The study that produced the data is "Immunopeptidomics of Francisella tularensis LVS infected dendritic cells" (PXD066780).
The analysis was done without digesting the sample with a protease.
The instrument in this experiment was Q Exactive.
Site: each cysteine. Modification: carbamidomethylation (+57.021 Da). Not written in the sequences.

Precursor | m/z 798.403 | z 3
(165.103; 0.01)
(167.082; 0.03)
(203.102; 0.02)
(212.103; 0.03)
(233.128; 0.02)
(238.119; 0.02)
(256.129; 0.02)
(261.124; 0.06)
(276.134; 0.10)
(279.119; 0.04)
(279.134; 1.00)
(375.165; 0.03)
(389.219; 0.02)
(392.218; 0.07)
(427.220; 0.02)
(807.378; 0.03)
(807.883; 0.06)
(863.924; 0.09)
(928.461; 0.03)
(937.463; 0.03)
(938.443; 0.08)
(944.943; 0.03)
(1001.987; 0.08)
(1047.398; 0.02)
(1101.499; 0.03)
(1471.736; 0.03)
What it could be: {"YPNPTLDHYKEPSAIFQLPY": "very likely, 90%"}
Intensity explained: 84%; Bonds covered: 9 of 19; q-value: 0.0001; Organism: Mus musculus; Measured neutral mass: 2392.187 Da; Order not shown by the fragments: Y1-P2, P4-H8, K10-A14, P19-Y20
Matched peaks: y(2) 279.134, FQ internal 276.134, b(15)++ 863.924, b(8) 938.443, y(3) 392.218, b(2) 261.124, PN internal 212.103, b(3) 375.165, b(16)++ 937.463, b(14)++ 807.378, b(9) 1101.499, b(16)-H2O++ 928.461, a(2) 233.128, PSA-H2O internal 238.119, IFQ internal 389.219, PTLD internal 427.220, PSA internal 256.129